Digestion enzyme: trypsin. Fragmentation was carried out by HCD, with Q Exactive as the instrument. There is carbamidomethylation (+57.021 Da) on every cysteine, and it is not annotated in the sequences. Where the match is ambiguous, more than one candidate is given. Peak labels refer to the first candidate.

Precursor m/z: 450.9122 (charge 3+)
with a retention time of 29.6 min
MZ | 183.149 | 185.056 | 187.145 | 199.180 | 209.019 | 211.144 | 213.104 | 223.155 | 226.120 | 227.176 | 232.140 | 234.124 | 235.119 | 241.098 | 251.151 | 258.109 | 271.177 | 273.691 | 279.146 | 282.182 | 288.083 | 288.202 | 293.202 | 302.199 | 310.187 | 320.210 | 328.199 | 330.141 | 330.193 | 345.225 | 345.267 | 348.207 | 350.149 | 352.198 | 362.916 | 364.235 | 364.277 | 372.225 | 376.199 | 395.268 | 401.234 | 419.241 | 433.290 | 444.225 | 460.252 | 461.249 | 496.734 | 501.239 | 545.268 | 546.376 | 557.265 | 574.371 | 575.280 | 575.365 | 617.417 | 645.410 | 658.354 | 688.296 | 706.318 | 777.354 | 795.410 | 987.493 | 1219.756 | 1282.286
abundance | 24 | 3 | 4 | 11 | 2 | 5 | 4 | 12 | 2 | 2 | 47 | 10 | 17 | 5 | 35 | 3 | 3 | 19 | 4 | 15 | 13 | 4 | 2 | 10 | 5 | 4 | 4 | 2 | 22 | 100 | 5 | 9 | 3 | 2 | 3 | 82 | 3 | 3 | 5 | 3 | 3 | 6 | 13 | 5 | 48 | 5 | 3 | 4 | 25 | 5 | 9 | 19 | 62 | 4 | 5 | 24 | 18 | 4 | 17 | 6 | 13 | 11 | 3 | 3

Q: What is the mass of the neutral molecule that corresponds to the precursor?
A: 1349.715 Da. Working: subtract the proton mass 1.00728 from the m/z, then multiply by 3.

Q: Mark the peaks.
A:
- y2, 288.202
- y3, 345.225
- y4, 460.252
- y5, 575.280
- y6, 706.318
- y7, 777.354
- y9, 987.493
- b2, 227.176
- b3, 364.235
- b5, 574.371
- b6, 645.410
- y2-NH3, 271.177
- y3-NH3, 328.199
- y5-H2O, 557.265
- a2, 199.180
- a5, 546.376
- a6, 617.417
- PI-CO internal, 183.149
- PI internal, 211.144
- IH-CO internal, 223.155
- HP internal, 235.119
- IH internal, 251.151
- PIA internal, 282.182
- DDG internal, 288.083
- HPIA internal, 419.241

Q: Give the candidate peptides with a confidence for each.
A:
1) LIHPIAMDDGLR [firm]